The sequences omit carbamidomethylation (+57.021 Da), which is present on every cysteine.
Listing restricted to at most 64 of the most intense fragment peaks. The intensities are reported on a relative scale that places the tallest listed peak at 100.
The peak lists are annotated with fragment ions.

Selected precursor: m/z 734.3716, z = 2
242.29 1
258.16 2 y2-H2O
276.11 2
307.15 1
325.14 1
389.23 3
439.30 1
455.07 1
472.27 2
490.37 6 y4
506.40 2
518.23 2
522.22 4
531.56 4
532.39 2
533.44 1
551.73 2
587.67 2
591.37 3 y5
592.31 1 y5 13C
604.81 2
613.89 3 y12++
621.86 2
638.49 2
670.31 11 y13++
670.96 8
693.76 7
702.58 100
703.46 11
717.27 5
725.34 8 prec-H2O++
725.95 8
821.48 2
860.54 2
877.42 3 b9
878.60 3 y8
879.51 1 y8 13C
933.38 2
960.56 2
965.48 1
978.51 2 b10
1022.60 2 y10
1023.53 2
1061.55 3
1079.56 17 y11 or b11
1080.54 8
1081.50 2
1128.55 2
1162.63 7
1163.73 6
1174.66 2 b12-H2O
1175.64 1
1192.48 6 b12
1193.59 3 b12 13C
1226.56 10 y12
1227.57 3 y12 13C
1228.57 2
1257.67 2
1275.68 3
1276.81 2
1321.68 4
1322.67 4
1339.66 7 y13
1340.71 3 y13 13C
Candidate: KIM[+15.9949]GGSGTETTLEK
Confidence: 0.99
Mods: oxidation on M3
Molecular formula: C60H106N16O24S
Precursor error: -0.0 ppm
Explained intensity: 30%
Bond coverage: 7 of 13
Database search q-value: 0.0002
Protein: Leucine zipper protein 1 (LUZP1, Q86V48)
Location: 767-780
Species: Homo sapiens
Measured neutral mass: 1466.729 Da

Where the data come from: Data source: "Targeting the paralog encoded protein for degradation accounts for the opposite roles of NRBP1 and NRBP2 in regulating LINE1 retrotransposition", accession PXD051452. The sample is from Homo sapiens. Sample conditions: strain: MCF-7; material: cells; extract: immunoprecipitate, in-gel trypsin digest. The protein sample was treated with trypsin for digestion. Fragment masses are of low resolution, good to about 0.5 m/z.